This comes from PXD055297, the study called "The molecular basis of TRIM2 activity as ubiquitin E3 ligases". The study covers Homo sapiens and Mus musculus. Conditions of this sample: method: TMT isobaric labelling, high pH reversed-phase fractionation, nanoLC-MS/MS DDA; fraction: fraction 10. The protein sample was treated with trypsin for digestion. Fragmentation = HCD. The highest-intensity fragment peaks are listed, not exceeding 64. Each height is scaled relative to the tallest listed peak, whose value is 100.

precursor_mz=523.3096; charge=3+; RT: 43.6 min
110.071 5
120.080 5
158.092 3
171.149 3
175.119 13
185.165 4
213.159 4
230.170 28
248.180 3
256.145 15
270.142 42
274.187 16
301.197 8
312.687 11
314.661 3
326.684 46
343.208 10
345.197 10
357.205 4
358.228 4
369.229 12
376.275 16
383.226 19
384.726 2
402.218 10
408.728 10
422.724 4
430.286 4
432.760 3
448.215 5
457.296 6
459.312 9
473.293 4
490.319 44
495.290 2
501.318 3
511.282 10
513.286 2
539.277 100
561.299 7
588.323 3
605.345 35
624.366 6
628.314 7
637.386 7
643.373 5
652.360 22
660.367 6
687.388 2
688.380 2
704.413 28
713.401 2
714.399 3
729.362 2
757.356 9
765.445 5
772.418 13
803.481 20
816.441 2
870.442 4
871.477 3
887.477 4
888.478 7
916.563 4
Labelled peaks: 376.28: y1 +K(tmt); 490.32: y2 +N; 605.35: y3 +D; 704.41: y4 +V; 803.48: y5 +V; 916.56: y6 +I; 345.20: b1 +(tmt)-N(deam); 402.22: b2 +G; 539.28: b3 +H; 270.14: b3 2+; 652.36: b4 +I; 326.68: b4 2+; 765.45: b5 +I; 383.23: b5 2+; 432.76: b6 2+ +V; 473.29: y2-NH3; 588.32: y3-NH3; 687.39: y4-NH3; 511.28: a3; 624.37: a4; 185.17: int IV-CO; 213.16: int IV; 110.07: imm. H; 230.17: intact tag
Sequences that fit:
- (tmt)-N(deam)GHIIVVDNK(tmt) - 0.99
Monoisotopic mass: 1566.9135 Da
Matched intensity: 66%
Observed mass: 1566.907 Da
Order not shown by the fragments: none